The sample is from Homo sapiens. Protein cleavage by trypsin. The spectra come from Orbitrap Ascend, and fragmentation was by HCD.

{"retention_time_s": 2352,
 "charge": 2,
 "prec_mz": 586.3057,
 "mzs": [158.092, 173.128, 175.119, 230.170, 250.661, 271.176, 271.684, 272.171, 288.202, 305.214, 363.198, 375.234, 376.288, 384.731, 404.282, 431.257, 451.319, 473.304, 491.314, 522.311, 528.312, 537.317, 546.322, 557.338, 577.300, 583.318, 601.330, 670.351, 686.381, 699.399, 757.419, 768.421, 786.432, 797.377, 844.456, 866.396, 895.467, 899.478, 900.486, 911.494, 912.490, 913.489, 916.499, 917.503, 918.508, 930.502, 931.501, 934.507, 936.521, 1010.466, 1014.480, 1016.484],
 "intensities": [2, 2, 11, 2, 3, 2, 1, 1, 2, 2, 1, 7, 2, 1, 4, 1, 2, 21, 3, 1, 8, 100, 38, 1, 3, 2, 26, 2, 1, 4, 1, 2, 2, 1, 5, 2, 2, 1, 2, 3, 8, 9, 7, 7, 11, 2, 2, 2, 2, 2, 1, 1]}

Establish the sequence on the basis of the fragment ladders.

The precursor at m/z 586.3057 with charge 2+ has a neutral mass of 1170.597 Da.

Starting from water plus a proton (19.018), the y series reads from the C-terminus:
y1 175.119: +156.101 = R
y2 288.202: +113.083 = L/I
y3 375.234: +87.032 = S
y5 601.330: +226.096 = a mass that would fit E + P
Remaining mass between the last y ion and MH+: 570.27 = a gap of unknown composition

Start at 1.007 (a proton) and follow the b series from the N-terminus:
b1 404.282: +403.275 = V with the terminal +304.21
b ion 797.377: +393.095 = a gap of unknown composition
Difference between MH+ less water and the last b ion: 356.22 = a gap of unknown composition

Across the two ladders, b 404.282 to the complement of y 601.330: 167.00 = S(+79.97)

These steps get as far as (tmtpro)-VS(ph)[gap 226.096]SLR, leaving the gaps open. I and L are not distinguished.

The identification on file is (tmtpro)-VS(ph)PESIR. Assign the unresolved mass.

226.096 = PE (calculated 226.095)
Peptide mass: 1170.597 Da (calculated).

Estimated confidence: secure
Identified fragments: 158.092 is y(1)-NH3+, 175.119 is y(1)+, 271.176 is y(2)-NH3+, 288.202 is y(2)+, 305.214 is whole tag, 375.234 is y(3)+, 376.288 is a(1)+, 404.282 is b(1)+, 473.304 is b(2)-H3PO4+, 537.317 is p-H3PO4++, 577.300 is p-H2O++, 583.318 is y(5)-H2O+, 601.330 is y(5)+, 670.351 is y(6)-H3PO4+, 699.399 is b(4)-H3PO4+, 786.432 is b(5)-H3PO4+, 797.377 is b(4)+, 866.396 is b(5)-H2O+